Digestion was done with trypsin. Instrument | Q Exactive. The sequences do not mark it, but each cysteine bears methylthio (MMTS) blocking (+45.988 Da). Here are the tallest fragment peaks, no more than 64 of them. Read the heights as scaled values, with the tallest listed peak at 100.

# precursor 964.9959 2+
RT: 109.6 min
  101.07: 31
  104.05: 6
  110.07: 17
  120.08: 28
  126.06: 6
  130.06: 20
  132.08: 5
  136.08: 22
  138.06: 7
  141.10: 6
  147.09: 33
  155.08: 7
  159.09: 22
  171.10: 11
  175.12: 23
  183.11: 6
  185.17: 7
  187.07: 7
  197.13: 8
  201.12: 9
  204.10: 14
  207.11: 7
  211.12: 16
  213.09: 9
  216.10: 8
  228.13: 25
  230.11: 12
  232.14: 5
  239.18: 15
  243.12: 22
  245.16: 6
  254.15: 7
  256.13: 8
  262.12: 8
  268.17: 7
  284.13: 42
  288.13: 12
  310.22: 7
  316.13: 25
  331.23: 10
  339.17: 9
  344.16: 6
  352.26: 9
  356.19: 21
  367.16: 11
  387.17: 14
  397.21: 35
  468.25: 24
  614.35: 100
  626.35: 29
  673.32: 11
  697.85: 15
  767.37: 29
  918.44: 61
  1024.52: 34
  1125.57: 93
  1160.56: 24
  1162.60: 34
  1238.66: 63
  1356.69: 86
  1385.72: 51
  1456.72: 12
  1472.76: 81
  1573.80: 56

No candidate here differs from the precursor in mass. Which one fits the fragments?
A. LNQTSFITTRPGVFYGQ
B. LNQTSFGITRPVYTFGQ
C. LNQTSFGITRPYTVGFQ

It is A, LNQTSFITTRPGVFYGQ.

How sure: 0.99
Peak labels:
y10: 1125.57
y13: 1472.76
y11: 1238.66
y14: 1573.80
y12: 1385.72
y9: 1024.52
imm(Q): 101.07
y7: 767.37
imm(F): 120.08
b2: 228.13
imm(Y): 136.08
b3: 356.19
y2: 204.10
internal QT: 230.11
b6-H2O: 673.32
y3: 367.16
b3-NH3: 339.17
internal PG: 155.08
internal PGV: 254.15
y2-NH3: 187.07
internal NQT: 344.16